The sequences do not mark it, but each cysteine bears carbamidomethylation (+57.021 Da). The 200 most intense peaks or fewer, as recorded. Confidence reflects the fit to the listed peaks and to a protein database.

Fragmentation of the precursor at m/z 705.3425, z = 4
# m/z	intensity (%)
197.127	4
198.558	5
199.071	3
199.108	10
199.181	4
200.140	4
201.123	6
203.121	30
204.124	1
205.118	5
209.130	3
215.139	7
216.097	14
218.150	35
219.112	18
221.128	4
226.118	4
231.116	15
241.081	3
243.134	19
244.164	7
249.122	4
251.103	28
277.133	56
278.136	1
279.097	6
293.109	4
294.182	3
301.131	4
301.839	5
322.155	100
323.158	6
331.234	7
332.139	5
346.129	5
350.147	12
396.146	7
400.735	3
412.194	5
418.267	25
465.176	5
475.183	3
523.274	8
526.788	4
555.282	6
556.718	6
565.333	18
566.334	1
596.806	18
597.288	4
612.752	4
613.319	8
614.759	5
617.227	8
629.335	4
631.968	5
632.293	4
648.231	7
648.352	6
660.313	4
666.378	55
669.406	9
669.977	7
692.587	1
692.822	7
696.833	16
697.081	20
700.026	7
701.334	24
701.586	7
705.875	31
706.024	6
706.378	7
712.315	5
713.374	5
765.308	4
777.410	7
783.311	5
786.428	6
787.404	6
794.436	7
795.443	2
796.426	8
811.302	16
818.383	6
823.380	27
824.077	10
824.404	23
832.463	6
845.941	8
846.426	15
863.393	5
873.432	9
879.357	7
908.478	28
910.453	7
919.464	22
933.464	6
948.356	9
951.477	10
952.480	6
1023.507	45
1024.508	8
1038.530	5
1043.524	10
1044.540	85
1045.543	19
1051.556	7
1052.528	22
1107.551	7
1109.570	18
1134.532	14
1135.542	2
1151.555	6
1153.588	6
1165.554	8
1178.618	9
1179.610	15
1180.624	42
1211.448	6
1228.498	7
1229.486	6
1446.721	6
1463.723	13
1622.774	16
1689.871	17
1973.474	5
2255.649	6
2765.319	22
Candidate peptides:
1. W[Oxidation]FDSNYHYVKPTLQDNQTFSLAK [likely, 75%]
Labelled peaks:
218.150 → y2+
331.234 → y3+
418.267 → y4+
565.333 → y5+
666.378 → y6+
794.436 → y7+
908.478 → y8+
1023.507 → y9+
1151.555 → y10+
350.147 → b2+
465.176 → b3+
1228.498 → b9+
614.759 → b9++
200.140 → y2-H2O+
201.123 → y2-NH3+
777.410 → y7-NH3+
1134.532 → y10-NH3+
787.404 → y14-NH3++
332.139 → b2-H2O+
648.231 → b5-H2O+
811.302 → b6-H2O+
948.356 → b7-H2O+
475.183 → b7-NH3++
322.155 → a2+
323.158 → a2+ 13C
566.334 → y5+ 13C
795.443 → y7+ 13C
1024.508 → y9+ 13C
1135.542 → y10-NH3+ 13C

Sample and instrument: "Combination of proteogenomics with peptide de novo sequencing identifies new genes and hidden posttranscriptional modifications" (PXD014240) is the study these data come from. organism=Sordaria macrospora. Recorded for this sample: strain: R19027 (wild type); genotype: wild type; genome: PRJNA391581; material: mycelium; time: 7 days; medium: BMM liquid medium; method: trypsin digestion, pH 8. The proteins had been digested by trypsin.